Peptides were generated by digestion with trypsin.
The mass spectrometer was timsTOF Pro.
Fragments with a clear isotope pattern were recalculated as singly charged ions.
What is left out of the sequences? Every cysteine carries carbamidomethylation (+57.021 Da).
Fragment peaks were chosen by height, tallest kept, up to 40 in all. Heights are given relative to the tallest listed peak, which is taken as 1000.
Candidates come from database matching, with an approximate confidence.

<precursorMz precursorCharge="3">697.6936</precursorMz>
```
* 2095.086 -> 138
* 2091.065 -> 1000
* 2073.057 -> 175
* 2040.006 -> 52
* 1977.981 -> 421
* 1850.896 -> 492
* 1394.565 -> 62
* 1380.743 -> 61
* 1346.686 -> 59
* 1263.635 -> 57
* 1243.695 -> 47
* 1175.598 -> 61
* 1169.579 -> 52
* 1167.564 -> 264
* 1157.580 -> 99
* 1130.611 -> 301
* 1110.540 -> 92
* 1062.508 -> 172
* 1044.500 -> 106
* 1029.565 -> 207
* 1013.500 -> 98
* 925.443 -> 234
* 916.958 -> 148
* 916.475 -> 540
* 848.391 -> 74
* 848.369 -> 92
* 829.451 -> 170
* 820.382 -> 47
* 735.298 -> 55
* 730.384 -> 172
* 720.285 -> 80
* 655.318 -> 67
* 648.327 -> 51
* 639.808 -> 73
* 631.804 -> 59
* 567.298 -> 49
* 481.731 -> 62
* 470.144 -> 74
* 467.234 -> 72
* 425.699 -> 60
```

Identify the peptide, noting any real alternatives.
IKGCHDHLTLSVSRPENK (firm, 99%)

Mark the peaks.
2091.07: p, 916.48: y8, 1977.98: y17, 1130.61: y10, 925.44: y16++, 1029.57: y9, 730.38: y6, 1062.51: b9, 829.45: y7, 1044.50: b9-H2O, 1157.58: b10-H2O, 470.14: GCHD internal, 848.39: b7, 1380.74: y12, 1175.60: b10, 1243.70: y11, 820.38: a7

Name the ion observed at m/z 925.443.
Assignment for m/z 925.443: y16++, i.e. the last 16 residues (GCHDHLTLSVSRPENK), charge 2+.

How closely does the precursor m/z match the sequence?
Taking 697.6970 as the calculated m/z, the error equals -4.8 ppm.